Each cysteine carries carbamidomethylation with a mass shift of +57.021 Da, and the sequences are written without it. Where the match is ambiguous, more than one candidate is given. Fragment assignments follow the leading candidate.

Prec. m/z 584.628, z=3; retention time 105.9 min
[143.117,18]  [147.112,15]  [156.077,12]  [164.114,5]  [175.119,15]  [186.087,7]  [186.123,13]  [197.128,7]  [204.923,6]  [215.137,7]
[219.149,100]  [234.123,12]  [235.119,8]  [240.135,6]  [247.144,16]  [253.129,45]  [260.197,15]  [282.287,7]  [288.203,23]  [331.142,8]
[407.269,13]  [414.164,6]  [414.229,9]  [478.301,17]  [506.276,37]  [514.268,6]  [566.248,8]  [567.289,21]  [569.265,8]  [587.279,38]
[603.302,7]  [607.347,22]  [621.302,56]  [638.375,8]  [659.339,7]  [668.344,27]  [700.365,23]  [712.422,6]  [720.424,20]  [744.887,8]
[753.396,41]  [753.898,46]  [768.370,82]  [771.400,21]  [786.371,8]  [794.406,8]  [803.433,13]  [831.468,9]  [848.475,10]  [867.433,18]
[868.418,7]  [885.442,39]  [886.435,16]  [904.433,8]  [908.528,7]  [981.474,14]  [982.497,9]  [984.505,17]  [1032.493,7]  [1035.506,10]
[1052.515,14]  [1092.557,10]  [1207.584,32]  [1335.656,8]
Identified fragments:
* 175.119 = y1
* 186.087 = int AN
* 186.123 = b2
* 197.128 = int TI-H2O
* 215.137 = int TI
* 219.149 = int VF-CO
* 247.144 = int VF
* 506.276 = y4
* 569.265 = b6-H2O
* 587.279 = b6
* 603.302 = y5-H2O
* 621.302 = y5
* 700.365 = b7
* 753.396 = b8-H2O
* 768.370 = y6
* 771.400 = b8
* 867.433 = y7
* 868.418 = b9-NH3
* 885.442 = b9
* 981.474 = y8
* 984.505 = b10
* 1035.506 = y9-NH3
* 1052.515 = y9
Peptide: KGDANTIANVFDTVMR (prob. 99%)
PTMs: none; Formula: C74H122N22O25S; Monoisotopic mass: 1750.8672 Da; Share of listed intensity explained: 52%; Protein match: Membrane-associated phosphatidylinositol transfer protein 2 (PITPNM2, Q9BZ72); Protein positions: 446-461

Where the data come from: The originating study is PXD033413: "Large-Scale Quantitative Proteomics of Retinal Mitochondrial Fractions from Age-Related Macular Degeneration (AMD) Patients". Sample from Homo sapiens. enzyme=trypsin. Spectra were acquired on Orbitrap Fusion Lumos.